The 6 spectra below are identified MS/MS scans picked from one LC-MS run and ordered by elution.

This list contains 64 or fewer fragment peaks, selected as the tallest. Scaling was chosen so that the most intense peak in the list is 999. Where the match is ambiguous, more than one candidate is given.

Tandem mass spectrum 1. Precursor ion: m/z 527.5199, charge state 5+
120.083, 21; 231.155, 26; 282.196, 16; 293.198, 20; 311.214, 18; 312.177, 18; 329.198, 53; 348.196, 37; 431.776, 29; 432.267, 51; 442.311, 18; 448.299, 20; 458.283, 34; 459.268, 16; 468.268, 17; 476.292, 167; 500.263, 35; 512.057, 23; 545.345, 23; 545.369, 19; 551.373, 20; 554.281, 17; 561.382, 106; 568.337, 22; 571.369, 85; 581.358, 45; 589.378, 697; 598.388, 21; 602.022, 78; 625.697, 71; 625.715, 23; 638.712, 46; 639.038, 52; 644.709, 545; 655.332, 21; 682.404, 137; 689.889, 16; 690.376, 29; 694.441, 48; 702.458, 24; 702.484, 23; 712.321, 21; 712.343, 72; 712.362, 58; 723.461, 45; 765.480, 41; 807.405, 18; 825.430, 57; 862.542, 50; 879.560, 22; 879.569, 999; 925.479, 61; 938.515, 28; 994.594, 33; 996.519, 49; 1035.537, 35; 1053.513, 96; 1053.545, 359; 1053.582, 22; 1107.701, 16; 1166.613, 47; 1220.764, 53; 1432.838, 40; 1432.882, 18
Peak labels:
120.08 → Imm-F
311.21 → b3-H2O+
312.18 → y3-NH3+
329.20 → y3+
348.20 → TVF internal
431.78 → y8-NH3++
448.30 → a4+
458.28 → b4-H2O+
459.27 → b4-NH3+
468.27 → y4-NH3+
476.29 → b4+
545.35 → y10-H2O++
551.37 → PALLR internal
561.38 → a5+
568.34 → y15+++
571.37 → b5-H2O+
581.36 → y5-NH3+
589.38 → b5+
598.39 → y5+
602.02 → y16+++
625.70 → y17+++
644.71 → y18+++
682.40 → y19+++
694.44 → y6-NH3+
702.46 → b6+
765.48 → y7-NH3+
862.54 → y8-NH3+
879.56 → y8+
994.59 → y9+
1220.76 → y11+
1432.84 → y13+
Top hit: KTVFIIGATNRPDIIDPALLRPGR
Match probability: 99%
Formula: C119H201N35O32
Precursor mass error: +17.2 ppm
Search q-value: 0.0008
From protein: Uncharacterized protein (CHLRE_06g269950v5, A8HW56)
Protein positions: 622-645
Observed mass: 2632.563 Da
Order not fixed by the main ion series: K1-F4, N10-R11, P12-D13, P17-L19, L20-R21, P22-R24

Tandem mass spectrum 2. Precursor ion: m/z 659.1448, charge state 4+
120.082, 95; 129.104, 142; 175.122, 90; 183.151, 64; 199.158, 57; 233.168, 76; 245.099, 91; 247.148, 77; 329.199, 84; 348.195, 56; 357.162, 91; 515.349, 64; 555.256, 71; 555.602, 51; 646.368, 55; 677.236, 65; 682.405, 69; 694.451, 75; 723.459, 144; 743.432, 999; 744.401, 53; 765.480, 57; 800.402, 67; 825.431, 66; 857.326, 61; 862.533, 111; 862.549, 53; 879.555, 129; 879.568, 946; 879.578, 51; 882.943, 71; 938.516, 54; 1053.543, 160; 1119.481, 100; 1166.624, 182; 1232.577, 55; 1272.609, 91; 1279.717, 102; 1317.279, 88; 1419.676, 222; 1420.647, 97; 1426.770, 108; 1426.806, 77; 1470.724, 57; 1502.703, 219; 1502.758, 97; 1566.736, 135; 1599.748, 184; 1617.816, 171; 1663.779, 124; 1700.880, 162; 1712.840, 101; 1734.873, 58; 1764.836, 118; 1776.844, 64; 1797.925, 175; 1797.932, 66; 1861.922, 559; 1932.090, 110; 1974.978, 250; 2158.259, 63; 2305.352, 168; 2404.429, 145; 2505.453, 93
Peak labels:
120.08 → Imm-F
175.12 → y1+
329.20 → y3+
682.41 → y19+++
694.45 → y6-NH3+
765.48 → y7-NH3+
862.53 → y8-NH3+
879.56 → y8+
1317.28 → p++
1932.09 → y18+
2158.26 → y20+
2305.35 → b21+
2404.43 → y22+
2505.45 → y23+
Top hit: KTVFIIGATNRPDIIDPALLRPGR
Match probability: 90%
Formula: C119H201N35O32
Precursor mass error: +12.3 ppm
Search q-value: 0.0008
From protein: Uncharacterized protein (CHLRE_06g269950v5, A8HW56)
Protein positions: 622-645
Observed mass: 2632.550 Da
Order not fixed by the main ion series: V3-F4, G7-D16, P17-R21, P22-G23

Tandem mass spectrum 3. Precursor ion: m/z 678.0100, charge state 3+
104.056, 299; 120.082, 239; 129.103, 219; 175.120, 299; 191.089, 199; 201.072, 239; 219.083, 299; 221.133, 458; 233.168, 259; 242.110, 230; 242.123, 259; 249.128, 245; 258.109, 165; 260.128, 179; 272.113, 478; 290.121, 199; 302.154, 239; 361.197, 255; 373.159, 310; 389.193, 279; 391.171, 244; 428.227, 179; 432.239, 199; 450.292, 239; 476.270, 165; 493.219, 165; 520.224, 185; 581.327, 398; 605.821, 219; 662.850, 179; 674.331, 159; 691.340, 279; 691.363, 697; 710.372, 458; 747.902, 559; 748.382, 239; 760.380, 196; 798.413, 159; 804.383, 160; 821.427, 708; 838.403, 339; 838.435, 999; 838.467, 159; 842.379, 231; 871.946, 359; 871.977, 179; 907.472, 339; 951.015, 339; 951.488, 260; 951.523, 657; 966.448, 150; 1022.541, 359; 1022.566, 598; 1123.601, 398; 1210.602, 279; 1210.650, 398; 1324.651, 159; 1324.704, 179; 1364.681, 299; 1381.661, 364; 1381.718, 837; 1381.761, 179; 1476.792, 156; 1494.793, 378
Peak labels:
104.06 → Imm-M
120.08 → Imm-F
175.12 → y1+
191.09 → a2+
201.07 → b2-H2O+
219.08 → b2+
258.11 → QE internal
260.13 → SAT internal
272.11 → b3-H2O+
290.12 → b3+
373.16 → b4-H2O+
391.17 → b4+
450.29 → y3+
476.27 → y7++
520.22 → b5-H2O+
581.33 → y4+
605.82 → y10++
662.85 → y11++
691.34 → y12++
710.37 → y5+
747.90 → y13++
804.38 → b8-H2O+
821.43 → y14++
838.44 → y6+
871.95 → y15++
907.47 → y16++
951.52 → y7+
1022.54 → y8+
1123.60 → y9+
1210.60 → y10+
1324.65 → y11+
1364.68 → y12-NH3+
1381.72 → y12+
1476.79 → y13-H2O+
1494.79 → y13+
Top hit: MSATFIGNSTAIQEMFKR
Match probability: 99%
Formula: C88H142N24O27S2
Precursor mass error: +8.1 ppm
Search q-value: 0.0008
From protein: Tubulin beta-1/beta-2 chain (TUBB1, P04690)
Protein positions: 363-380
Observed mass: 2031.008 Da
Order not fixed by the main ion series: M1-S2, F16-K17

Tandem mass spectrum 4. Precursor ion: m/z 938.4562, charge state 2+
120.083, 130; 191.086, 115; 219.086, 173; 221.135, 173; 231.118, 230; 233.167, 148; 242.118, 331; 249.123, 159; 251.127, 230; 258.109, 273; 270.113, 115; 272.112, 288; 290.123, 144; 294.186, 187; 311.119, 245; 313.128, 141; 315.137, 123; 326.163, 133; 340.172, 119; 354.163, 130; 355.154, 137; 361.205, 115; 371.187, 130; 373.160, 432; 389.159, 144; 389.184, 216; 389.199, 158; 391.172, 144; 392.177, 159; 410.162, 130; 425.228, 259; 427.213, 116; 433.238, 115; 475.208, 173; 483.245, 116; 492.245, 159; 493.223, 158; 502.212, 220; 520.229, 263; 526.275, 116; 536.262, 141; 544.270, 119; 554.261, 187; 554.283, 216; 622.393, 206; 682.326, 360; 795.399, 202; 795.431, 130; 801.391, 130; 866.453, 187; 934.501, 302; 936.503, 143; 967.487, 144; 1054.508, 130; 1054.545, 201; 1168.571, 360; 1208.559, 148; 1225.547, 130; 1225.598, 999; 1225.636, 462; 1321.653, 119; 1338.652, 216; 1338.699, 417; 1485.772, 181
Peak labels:
120.08 → Imm-F
191.09 → a2+
294.19 → y2+
373.16 → b4-H2O+
391.17 → b4+
425.23 → y3+
520.23 → b5-H2O+
536.26 → y4-H2O+
554.26 → y4+
682.33 → y5+
795.40 → y6+
866.45 → y7+
967.49 → y8+
1054.51 → y9+
1168.57 → y10+
1208.56 → y11-NH3+
1225.60 → y11+
1321.65 → y12-NH3+
1338.65 → y12+
Top hit: MSATFIGNSTAIQEMFK
Match probability: 99%
Formula: C82H130N20O26S2
Precursor mass error: +3.8 ppm
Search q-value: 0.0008
From protein: Tubulin beta-1/beta-2 chain (TUBB1, P04690)
Protein positions: 363-379
Observed mass: 1874.898 Da
Order not fixed by the main ion series: M1-T4, F16-K17

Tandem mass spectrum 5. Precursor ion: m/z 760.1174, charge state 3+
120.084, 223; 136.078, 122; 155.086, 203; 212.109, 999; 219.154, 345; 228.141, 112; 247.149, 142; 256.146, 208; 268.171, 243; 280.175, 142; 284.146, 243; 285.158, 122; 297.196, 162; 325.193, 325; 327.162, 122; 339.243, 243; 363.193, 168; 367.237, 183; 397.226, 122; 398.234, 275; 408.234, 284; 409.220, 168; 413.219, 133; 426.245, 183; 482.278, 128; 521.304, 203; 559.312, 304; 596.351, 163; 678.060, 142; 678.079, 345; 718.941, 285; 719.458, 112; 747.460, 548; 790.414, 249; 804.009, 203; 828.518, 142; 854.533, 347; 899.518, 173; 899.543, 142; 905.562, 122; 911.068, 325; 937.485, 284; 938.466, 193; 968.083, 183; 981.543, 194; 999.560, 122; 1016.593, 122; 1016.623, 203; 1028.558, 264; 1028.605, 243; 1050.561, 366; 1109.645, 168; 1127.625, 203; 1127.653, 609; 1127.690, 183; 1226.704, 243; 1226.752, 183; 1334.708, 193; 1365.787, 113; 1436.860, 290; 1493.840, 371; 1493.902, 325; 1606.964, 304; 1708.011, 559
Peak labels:
120.08 → Imm-F
219.15 → a2+
247.15 → b2+
363.19 → y3+
367.24 → GPLV internal
559.31 → y5+
718.94 → y13++
899.54 → y8+
911.07 → y17++
968.08 → y18++
1016.59 → y19++
1028.56 → y9+
1109.65 → y10-H2O+
1127.65 → y10+
1226.70 → y11+
1436.86 → y13+
1493.84 → y14+
1606.96 → y15+
1708.01 → y16+
Top hit: FVPNITIGPLVVEALRPVTDK
Match probability: 99%
Formula: C106H176N26O29
Precursor mass error: +9.1 ppm
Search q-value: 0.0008
From protein: Ribulose-phosphate 3-epimerase (CHLRE_12g511900v5, A8IKW6)
Protein positions: 80-100
Observed mass: 2277.330 Da
Order not fixed by the main ion series: F1-V2, P9-L10, A14-R16, P17-V18, T19-K21

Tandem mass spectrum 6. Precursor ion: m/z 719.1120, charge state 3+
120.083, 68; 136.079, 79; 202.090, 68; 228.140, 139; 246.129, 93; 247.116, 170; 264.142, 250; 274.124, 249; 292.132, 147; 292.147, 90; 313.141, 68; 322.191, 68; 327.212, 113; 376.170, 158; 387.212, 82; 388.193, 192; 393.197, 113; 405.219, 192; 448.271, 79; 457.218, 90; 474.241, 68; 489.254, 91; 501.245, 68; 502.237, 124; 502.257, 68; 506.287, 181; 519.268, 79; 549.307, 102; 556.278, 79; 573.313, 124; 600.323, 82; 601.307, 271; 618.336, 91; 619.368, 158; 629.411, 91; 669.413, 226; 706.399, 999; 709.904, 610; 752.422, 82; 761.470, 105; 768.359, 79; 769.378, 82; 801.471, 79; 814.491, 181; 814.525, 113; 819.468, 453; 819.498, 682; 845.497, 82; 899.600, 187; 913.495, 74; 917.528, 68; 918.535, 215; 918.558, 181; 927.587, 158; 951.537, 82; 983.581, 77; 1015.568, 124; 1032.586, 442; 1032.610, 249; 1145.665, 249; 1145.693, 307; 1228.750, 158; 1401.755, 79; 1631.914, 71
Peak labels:
120.08 → Imm-F
549.31 → y5+
629.41 → b5+
669.41 → b6-NH3+
761.47 → y7+
814.49 → b7+
927.59 → b8+
1228.75 → y12+
Top hit: RVIFLGQLPSGLLLVTGPFK
Match probability: 90%
Formula: C104H171N25O24
Precursor mass error: +9.9 ppm
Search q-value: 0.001
From protein: Uncharacterized protein (CHLRE_01g011000v5, A8HP90)
Protein positions: 98-117
Observed mass: 2154.314 Da
Order not fixed by the main ion series: R1-L5, G6-Q7, P9-L13, L14-V15, T16-K20

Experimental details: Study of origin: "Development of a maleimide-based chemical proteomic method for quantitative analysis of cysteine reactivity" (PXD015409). The sample was sourced from Chlamydomonas reinhardtii. The study develops a chemical proteomic method that uses the thiol-specific probe N-propargylmaleimide to label reactive cysteines and quantify site-specific cysteine reactivity. The material is wild-type Chlamydomonas reinhardtii cells grown to mid-log phase. Sample details: strain: CC-2895 6145c mt-; genotype: wild type; material: cells; medium: Tris-acetate-phosphate (TAP); time: mid-log phase; treatment: N-propargylmaleimide labelling. The peptides come from proteins digested with trypsin. For these measurements the instrument was TripleTOF 5600.